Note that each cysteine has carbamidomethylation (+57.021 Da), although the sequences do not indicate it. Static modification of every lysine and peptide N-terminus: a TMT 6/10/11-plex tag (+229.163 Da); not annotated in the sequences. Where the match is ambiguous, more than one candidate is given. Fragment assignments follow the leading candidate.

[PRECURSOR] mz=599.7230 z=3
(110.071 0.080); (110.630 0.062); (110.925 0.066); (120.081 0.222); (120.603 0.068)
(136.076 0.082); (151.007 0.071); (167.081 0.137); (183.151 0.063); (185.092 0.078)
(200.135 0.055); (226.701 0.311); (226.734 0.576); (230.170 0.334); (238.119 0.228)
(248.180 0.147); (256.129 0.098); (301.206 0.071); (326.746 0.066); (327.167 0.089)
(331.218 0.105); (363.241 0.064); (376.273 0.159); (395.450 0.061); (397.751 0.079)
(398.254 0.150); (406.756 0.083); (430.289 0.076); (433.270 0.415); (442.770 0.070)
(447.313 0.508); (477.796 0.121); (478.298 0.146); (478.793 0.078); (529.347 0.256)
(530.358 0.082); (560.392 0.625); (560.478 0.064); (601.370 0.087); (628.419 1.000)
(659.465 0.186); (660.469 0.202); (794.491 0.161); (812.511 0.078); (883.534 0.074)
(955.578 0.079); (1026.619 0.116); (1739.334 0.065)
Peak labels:
230.170	tag ion
238.119	internal PSA-H2O
256.129	internal PSA
327.167	internal PSAA
430.289	b2
447.313	y2
529.347	b3
530.358	b3 13C
560.392	y3
628.419	b4
659.465	y4
794.491	b6-H2O
812.511	b6
883.534	b7
Matches:
1. VTVVPSAAALVIKA, 99%
Modifications: only the fixed ones
Formula: C78[13C]8H151N17[15N]2O21
Precursor mass error: -3.9 ppm
Intensity explained: 47%
Cleavages seen: 8 of 13
Precursor neutral mass: 1796.147 Da
Residues the ladder does not order: V1-T2, P5-S6, A8-L10, K13-A14

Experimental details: The origin of the sample is Arabidopsis thaliana. Whole 9-day-old seedlings treated 12 h with 5 µg/mL tunicamycin or untreated; urea lysis, TCA precipitation, trypsin digestion, TMT labelling, high-pH reverse-phase fractionation, nanoLC-MS/MS on Q Exactive Plus. Sample conditions: material: whole seedlings. Proteolytic enzyme: trypsin. The spectra were recorded with HCD fragmentation.